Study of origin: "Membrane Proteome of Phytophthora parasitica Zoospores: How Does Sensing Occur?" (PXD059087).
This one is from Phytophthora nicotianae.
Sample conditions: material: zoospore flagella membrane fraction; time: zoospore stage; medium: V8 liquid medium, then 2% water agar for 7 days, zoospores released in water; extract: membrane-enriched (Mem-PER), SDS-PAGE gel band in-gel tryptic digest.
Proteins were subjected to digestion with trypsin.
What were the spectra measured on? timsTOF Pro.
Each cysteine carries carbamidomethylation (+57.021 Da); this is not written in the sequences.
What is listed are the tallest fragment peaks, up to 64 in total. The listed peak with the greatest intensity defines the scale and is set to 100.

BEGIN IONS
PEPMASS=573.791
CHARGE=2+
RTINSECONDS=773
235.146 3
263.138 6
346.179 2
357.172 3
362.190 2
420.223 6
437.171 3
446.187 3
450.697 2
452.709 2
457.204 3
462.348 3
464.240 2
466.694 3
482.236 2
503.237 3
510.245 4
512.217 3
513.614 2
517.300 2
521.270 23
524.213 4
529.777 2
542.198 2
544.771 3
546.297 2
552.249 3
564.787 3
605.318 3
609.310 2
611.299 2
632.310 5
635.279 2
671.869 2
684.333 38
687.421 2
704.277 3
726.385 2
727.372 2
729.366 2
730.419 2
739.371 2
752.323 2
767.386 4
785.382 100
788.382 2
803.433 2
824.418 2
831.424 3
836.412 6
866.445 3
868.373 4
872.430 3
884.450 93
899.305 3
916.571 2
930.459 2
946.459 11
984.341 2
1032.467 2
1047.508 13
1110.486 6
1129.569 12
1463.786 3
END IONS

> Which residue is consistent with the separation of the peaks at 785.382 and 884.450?
Between the peaks lies a gap of 99.068, matching valine (V), for which the residue mass is 99.068.

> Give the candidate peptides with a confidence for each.
VYVTYTGSTR [confident, 99%]

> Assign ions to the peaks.
a2: 235.146
b2: 263.138
y3-NH3: 346.179
y4: 420.223
y5: 521.270
prec-H2O++: 564.787
y6: 684.333
b6: 727.372
y7: 785.382
y8-H2O: 866.445
y8: 884.450
y9: 1047.508

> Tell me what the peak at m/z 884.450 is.
Assignment for m/z 884.450: y8, i.e. the last 8 residues (VTYTGSTR), charge 1+.

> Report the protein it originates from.
PTHB1 N-terminal domain-containing protein (L916_08557, W2J1F8), residues 480 to 489 (not unique: other genes encoding it, 2).